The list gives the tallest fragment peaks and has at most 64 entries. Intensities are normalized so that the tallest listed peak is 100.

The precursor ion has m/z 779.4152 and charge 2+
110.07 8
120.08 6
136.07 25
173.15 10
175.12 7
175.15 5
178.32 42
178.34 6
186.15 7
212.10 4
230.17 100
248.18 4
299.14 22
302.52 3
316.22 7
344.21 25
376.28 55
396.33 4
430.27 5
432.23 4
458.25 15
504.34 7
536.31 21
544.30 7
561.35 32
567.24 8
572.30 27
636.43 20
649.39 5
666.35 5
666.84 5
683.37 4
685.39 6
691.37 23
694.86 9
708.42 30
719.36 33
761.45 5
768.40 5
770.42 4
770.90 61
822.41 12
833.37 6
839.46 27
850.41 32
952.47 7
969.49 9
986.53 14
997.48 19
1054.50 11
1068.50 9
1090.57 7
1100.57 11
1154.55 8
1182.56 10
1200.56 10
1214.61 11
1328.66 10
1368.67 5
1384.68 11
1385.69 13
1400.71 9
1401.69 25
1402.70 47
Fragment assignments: 376.28 (y(1)+), 504.34 (y(2)+), 561.35 (y(3)+), 708.42 (y(4)+), 839.46 (y(5)+), 986.53 (y(6)+), 1100.57 (y(7)+), 1214.61 (y(8)+), 344.21 (b(1)+), 458.25 (b(2)+), 572.30 (b(3)+), 719.36 (b(4)+), 850.41 (b(5)+), 997.48 (b(6)+), 1054.50 (b(7)+), 1182.56 (b(8)+), 833.37 (b(5)-NH3+), 316.22 (a(1)+), 544.30 (a(3)+), 691.37 (a(4)+), 822.41 (a(5)+), 969.49 (a(6)+), 770.90 (parent-NH3++), 120.08 (imm F), 230.17 (tag ion)
Proposed sequence: [+229.1629]-NNNFMFGQK[+229.1629] (0.99)
PTMs: a TMT 6/10/11-plex tag on the N-terminus and a TMT 6/10/11-plex tag on K9
Monoisotopic mass: 1556.8175 Da
Mass error: -1.1 ppm
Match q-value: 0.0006
Protein: Heterogeneous nuclear ribonucleoprotein L (HNRNPL, P14866)
Protein positions: 440-448
Cleavage: one end was not made by the enzyme
Residues the ladder does not order: none

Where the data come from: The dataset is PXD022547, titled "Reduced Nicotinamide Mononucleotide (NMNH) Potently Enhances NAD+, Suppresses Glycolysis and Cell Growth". Species: Homo sapiens. Conditions of this sample: material: cultured cells. The peptides come from proteins digested with trypsin. Instrument: Orbitrap Fusion Lumos; fragmentation: HCD.